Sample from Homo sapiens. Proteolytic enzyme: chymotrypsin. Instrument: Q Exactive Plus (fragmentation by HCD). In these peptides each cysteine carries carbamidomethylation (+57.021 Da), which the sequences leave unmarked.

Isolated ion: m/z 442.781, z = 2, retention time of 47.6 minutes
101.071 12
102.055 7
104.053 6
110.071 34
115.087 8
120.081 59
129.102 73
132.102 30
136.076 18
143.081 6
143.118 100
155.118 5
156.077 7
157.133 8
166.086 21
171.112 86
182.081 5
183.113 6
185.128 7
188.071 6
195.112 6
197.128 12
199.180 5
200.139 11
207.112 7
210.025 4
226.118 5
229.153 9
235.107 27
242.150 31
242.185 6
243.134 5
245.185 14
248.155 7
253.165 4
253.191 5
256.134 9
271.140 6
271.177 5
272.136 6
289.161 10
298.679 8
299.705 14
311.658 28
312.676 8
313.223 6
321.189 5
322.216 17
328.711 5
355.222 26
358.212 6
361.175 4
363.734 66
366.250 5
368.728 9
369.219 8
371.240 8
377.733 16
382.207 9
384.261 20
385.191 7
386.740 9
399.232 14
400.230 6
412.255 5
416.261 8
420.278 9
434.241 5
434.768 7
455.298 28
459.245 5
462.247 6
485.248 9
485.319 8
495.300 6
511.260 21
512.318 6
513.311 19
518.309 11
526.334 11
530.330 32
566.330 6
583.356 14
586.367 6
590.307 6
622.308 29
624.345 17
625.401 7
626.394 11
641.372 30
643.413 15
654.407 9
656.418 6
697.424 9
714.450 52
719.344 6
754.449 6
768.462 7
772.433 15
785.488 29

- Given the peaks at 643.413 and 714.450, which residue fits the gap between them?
  The distance between the peaks is 71.037, which fits the residue mass of alanine (A), 71.037.

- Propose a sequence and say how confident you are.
  VAAIKAAQL
How sure: 99%

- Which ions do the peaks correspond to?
  immonium Q at 101.07, y_1 at 132.10, a_2 at 143.12, b_2 at 171.11, b_3 at 242.15, y_2-NH3 at 243.13, int AAQ at 271.14, int KAA at 271.18, int AIK at 313.22, int AAIK at 384.26, int KAAQ at 399.23, y_5 at 530.33, b_7 at 625.40, y_6 at 643.41, y_7-NH3 at 697.42, y_7 at 714.45, y_8-NH3 at 768.46, y_8 at 785.49